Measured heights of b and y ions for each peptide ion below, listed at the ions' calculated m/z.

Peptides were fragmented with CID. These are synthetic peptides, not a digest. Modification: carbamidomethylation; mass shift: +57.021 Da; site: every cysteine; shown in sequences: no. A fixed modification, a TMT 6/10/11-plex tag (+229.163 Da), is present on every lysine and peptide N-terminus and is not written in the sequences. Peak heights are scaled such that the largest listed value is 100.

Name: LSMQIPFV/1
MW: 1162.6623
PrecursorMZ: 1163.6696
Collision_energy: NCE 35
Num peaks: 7
343.25 1 b1+
430.29 4 b2+
561.33 7 b3+
689.39 57 b4+
802.47 100 b5+
899.52 2 b6+
1046.59 12 b7+

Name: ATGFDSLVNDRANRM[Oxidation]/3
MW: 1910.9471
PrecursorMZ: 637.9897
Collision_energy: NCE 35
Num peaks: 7
332.17 33 y5++
596.30 100 y10++
606.34 22 b4+
721.37 78 b5+
808.40 11 b6+
921.49 11 b7+
1249.63 22 b10+

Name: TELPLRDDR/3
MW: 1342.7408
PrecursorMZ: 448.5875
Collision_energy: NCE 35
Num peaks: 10
175.12 16 y1+
290.15 50 y2+
331.22 2 b1+
386.21 1 y6++
405.17 2 y3+
460.26 21 b2+
470.29 4 b6++
527.81 100 b7++
573.34 10 b3+
585.32 46 b8++

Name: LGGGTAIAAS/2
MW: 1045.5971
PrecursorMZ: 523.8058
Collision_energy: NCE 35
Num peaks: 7
177.09 9 y2+
248.12 27 y3+
361.21 9 y4+
400.28 55 b2+
686.40 27 b6+
799.49 100 b7+
870.52 55 b8+

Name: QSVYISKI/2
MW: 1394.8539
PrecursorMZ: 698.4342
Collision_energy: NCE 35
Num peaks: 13
358.23 39 b1+
426.77 5 y5++
445.26 35 b2+
489.36 17 y2+
544.33 46 b3+
576.39 60 y3+
632.89 100 b7++
707.39 32 b4+
820.48 35 b5+
852.54 81 y5+
907.51 17 b6+
951.61 23 y6+
1038.64 73 y7+